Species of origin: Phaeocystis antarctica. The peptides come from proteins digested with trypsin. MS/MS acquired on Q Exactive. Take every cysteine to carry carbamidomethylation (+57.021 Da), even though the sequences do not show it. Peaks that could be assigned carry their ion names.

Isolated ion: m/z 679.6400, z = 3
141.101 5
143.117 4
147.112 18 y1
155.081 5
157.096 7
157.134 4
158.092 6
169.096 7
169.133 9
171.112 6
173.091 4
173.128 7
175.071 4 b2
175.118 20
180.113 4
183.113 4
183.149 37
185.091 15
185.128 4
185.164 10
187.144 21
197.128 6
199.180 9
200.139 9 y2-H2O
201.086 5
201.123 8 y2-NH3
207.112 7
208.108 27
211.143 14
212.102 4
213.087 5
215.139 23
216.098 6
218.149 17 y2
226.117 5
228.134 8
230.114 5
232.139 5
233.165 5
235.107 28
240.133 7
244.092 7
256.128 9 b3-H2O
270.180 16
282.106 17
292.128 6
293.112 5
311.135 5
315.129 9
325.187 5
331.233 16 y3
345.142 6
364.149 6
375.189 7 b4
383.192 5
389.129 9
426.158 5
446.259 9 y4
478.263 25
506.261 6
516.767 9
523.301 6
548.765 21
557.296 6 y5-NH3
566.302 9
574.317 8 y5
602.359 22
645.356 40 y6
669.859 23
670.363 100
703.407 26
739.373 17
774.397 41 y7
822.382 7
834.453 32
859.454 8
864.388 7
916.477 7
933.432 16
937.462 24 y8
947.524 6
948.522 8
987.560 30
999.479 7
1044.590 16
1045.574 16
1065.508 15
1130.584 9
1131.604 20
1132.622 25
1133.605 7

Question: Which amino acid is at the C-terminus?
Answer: Lysine, K.

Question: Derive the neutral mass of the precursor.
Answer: Taking the proton mass 1.00728 off the m/z and then multiplying by 3 gives 2035.898 Da.

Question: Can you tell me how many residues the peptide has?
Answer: 19 amino acid residues.

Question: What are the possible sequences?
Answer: SSVTGDDFYGAYEAQDIAK
Conf.: 0.99

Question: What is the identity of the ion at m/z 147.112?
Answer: The peak at m/z 147.112 is the ion y1, which here means the last residue (K), charge 1+.

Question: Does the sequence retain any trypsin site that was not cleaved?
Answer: Missed sites: 0.

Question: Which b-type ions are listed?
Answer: b2 and b4.

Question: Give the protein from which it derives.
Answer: Sulphate adenylyltransferase catalytic domain-containing protein (PANT1444_LOCUS11597, A0A7S0EPR6), residues 102 to 120.